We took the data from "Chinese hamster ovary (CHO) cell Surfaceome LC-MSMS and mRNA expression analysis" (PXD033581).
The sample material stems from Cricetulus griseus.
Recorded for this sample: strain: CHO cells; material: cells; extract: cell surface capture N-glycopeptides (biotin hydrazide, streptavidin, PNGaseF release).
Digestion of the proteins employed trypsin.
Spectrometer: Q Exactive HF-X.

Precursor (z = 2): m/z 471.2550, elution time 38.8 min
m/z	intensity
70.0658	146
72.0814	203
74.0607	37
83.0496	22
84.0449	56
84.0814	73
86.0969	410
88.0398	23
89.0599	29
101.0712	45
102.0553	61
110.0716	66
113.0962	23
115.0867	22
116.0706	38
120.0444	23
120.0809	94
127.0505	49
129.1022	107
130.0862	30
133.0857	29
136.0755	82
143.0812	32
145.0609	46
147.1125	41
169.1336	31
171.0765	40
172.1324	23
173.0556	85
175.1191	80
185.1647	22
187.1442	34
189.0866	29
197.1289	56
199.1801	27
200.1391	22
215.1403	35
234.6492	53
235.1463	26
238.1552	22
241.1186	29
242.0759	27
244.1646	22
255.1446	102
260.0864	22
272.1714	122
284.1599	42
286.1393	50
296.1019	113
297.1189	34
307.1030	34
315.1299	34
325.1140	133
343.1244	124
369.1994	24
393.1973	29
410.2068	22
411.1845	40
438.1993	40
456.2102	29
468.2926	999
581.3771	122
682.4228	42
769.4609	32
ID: GN(+0.98)STLPVPR
Match confidence: 99%
Modified residues: deamidation on N2 | Elemental formula: C40H68N12O14 | Calculated monoisotopic mass: 940.4978 Da | Precursor mass error: -2.5 ppm | Matched intensity: 63% | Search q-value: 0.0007 | Order not shown by the fragments: G1-N2, P6-V7
Peak assignments: 70.0658 -> immonium P, 72.0814 -> immonium V, 74.0607 -> immonium T, 86.0969 -> immonium L/I, 145.0609 -> a2, 169.1336 -> internal PV-CO, 171.0765 -> internal ST-H2O, 173.0556 -> b2, 175.1191 -> y1, 187.1442 -> internal TL-CO, 189.0866 -> internal ST, 197.1289 -> internal PV, 215.1403 -> internal TL, 234.6492 -> y4++, 242.0759 -> b3-H2O, 255.1446 -> y2-NH3, 260.0864 -> b3, 272.1714 -> y2, 343.1244 -> b4-H2O, 456.2102 -> b5-H2O, 468.2926 -> y4, 581.3771 -> y5, 682.4228 -> y6, 769.4609 -> y7